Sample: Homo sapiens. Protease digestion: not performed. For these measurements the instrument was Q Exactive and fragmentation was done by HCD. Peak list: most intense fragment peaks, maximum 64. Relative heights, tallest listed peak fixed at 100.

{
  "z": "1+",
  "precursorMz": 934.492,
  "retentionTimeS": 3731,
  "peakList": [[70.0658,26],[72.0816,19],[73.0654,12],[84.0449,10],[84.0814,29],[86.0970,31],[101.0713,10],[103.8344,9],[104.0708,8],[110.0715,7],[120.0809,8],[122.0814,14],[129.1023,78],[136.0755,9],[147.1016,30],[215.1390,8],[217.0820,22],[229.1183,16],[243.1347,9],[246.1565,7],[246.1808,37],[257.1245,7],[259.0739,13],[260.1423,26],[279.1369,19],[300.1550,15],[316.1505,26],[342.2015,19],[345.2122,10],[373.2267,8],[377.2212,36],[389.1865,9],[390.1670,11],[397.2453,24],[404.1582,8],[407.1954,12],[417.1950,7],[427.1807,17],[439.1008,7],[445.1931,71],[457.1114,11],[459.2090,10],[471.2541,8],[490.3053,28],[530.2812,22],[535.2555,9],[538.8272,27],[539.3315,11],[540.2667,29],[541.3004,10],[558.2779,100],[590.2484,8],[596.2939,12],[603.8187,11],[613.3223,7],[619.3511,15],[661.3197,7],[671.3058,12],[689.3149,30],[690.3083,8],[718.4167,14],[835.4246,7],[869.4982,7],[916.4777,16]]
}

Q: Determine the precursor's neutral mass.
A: It comes to 933.485 Da, via (m/z − 1.00728) × 1.

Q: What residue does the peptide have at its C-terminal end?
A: V = valine.

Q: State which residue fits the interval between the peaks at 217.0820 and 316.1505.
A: The spacing comes out at 99.0685. That corresponds to valine (V), residue mass 99.0684.

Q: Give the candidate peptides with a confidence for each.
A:
  SEVELMKV (prob. 99%)

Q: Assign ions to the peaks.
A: y2 = 246.1808, y3 = 377.2212, y4 = 490.3053, y5 = 619.3511, y6 = 718.4167, b2 = 217.0820, b3 = 316.1505, b4 = 445.1931, b5 = 558.2779, b6 = 689.3149, b4-H2O = 427.1807, b5-H2O = 540.2667, b6-H2O = 671.3058, a4 = 417.1950, a5 = 530.2812, a6 = 661.3197, precursor-H2O = 916.4777, int(EL-CO) = 215.1390, int(EV) = 229.1183, int(EL) = 243.1347, int(MK) = 260.1423, int(VEL) = 342.2015, int(LMK) = 373.2267, imm. V = 72.0816, imm. E-H2O = 84.0449, imm. K-NH3 = 84.0814, imm. L/I = 86.0970

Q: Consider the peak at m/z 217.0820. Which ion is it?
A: Ion: b2. m/z: 217.0820. Corresponds to the first 2 residues (SE), charge 1+.

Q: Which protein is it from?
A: Ornithine decarboxylase (ODC1, P11926), residues 135 to 142.

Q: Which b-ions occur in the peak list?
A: b2, b3, b4, b5 and b6.